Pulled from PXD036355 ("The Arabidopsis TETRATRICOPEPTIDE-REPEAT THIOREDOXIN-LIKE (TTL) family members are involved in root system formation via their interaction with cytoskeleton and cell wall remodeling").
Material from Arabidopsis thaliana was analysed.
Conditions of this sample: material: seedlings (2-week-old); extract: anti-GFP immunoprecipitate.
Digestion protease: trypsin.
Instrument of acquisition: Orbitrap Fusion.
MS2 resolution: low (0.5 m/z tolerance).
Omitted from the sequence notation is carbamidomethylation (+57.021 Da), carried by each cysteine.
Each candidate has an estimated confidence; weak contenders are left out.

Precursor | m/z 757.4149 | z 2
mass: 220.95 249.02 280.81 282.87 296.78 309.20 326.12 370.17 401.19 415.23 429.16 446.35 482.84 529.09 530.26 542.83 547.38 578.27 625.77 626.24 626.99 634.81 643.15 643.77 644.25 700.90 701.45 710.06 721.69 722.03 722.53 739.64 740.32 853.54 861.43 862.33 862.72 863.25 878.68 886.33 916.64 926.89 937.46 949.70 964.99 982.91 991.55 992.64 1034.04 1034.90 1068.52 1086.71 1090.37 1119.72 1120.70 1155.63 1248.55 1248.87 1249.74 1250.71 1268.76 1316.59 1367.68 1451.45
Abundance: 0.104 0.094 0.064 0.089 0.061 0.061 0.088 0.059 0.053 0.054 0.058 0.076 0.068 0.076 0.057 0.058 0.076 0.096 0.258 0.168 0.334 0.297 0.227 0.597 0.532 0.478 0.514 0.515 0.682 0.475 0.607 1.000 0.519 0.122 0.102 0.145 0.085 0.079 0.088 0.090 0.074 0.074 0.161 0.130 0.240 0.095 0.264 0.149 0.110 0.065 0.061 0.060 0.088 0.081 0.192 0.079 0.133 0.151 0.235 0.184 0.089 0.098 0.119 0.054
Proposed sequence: HKEKESELSSLVK
Estimated probability: 99%
Elemental formula: C65H112N18O23; Theoretical neutral mass: 1512.8148 Da; Cleavages seen: 9 of 12; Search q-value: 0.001; Precursor neutral mass: 1512.815 Da; Stretches of unproven order: H1-K2, E7-S9
Ion assignments:
b2-NH3 249.02
b6^2+ 370.17
y4-NH3 429.16
y4 446.35
b10^2+ 578.27
b11^2+ 634.81
b6 739.64
y8 862.33
y9 991.55
y9 M+1 992.64
b9 1068.52
y10 1119.72
b10 1155.63
y11 1248.87
b11 1268.76
b12 1367.68